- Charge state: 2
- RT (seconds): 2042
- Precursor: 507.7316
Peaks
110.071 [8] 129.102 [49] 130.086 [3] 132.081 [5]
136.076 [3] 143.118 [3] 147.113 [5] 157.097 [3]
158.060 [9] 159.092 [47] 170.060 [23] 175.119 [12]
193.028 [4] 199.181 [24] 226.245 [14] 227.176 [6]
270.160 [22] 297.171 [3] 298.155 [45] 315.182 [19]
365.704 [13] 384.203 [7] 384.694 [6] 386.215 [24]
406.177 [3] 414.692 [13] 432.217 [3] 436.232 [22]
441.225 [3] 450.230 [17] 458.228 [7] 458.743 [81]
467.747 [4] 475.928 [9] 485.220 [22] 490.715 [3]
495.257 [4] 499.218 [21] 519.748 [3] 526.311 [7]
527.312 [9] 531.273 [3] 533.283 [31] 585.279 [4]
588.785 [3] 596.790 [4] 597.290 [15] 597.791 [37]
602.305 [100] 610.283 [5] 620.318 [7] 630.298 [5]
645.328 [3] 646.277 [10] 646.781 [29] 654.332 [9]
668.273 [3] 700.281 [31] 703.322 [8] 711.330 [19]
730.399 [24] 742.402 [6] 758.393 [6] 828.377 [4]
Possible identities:
#1 WKS(+79.97)FPNR (99%)
Mass error: +0.2 ppm
Intensity explained: 51%
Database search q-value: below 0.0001
Order not shown by the fragments: P5-N6
Identified fragments:
175.119	y1
386.215	y3
533.283	y4
700.281	y5
828.377	y6
414.692	y6^2+
315.182	b2
602.305	y5-H3PO4
730.399	y6-H3PO4
365.704	y6-H3PO4^2+
406.177	y6-NH3^2+
297.171	b2-H2O
298.155	b2-NH3
384.203	b3-H3PO4
531.273	b4-H3PO4
458.743	parent-H3PO4^2+
499.218	parent-NH3^2+
159.092	imm W

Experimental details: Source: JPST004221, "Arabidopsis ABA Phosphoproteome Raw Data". The origin of the sample is Arabidopsis thaliana. The sample: strain: Col-0; genotype: wild type; material: shoot; treatment: abscisic acid (ABA); dose: 50 µM; time: 90 min; extract: phosphopeptide enrichment (HAMMOC). Proteolytic enzyme: trypsin. Spectra were acquired by HCD fragmentation; the instrument was Q Exactive.